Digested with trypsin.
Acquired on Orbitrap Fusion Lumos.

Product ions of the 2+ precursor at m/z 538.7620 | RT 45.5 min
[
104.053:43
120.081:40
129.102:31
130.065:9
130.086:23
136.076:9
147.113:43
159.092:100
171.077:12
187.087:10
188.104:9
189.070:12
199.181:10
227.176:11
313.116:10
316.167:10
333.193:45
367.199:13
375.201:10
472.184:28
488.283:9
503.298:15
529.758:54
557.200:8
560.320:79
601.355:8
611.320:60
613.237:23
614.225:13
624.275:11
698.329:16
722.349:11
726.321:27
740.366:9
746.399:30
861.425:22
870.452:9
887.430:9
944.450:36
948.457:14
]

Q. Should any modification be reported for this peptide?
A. No, none.

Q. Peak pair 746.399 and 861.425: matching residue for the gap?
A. Here the gap is 115.026, a match for aspartate (D) with its residue mass of 115.027.

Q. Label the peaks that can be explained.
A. y(1)-H2O = 129.102, y(1)-NH3 = 130.086, y(1) = 147.113, W immonium = 159.092, a(2) = 188.104, b(3)-H2O = 313.116, y(2)-NH3 = 316.167, y(2) = 333.193, y(4) = 503.298, p-H2O^2+ = 529.758, b(5)-NH3 = 557.200, y(5) = 560.320, b(6)-H2O = 613.237, b(6)-NH3 = 614.225, b(7)-H2O = 726.321, y(6) = 746.399, y(7) = 861.425, y(8) = 948.457

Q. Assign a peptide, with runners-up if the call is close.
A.
#1 QSDWGGLWK, probability 99%